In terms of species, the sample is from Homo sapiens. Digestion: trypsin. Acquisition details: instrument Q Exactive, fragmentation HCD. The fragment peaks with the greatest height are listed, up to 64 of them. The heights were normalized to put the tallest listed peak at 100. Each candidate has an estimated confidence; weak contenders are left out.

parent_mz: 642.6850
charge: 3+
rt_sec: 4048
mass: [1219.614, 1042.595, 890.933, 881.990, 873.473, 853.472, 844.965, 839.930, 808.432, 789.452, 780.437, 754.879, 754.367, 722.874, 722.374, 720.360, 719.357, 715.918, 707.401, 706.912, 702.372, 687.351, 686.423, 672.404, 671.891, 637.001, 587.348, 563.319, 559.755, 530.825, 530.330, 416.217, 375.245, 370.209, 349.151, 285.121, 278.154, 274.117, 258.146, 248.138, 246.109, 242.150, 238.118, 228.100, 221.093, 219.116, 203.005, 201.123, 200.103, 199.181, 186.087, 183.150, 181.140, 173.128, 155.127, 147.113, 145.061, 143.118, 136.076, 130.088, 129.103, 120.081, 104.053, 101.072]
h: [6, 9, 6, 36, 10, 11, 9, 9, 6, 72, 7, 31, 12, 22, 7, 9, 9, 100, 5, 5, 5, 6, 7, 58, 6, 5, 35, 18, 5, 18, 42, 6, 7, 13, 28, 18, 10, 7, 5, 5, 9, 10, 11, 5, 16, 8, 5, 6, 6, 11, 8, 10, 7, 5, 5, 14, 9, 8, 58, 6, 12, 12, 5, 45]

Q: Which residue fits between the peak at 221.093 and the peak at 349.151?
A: Difference 128.058, in line with glutamine (Q) (residue mass 128.059).

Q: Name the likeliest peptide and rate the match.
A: YGQFSGLNPGGR(+6)PITPPR(+6)
Confidence: 0.99

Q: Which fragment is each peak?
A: 101.072: imm(Q), 120.081: imm(F), 136.076: imm(Y), 145.061: int(SG), 181.140: y1, 186.087: int(GQ), 221.093: b2, 258.146: int(SGL), 349.151: b3, 375.245: y3, 530.330: y10++, 587.348: y11++, 637.001: p-NH3+++, 672.404: y13++, 686.423: y6, 706.912: y14-H2O++, 707.401: y14-NH3++, 715.918: y14++, 780.437: y15-H2O++, 789.452: y15++, 844.965: y16-NH3++, 853.472: y16++, 881.990: y17++

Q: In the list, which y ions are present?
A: y1, y3, y6, y10, y11, y13, y14, y15, y16 and y17.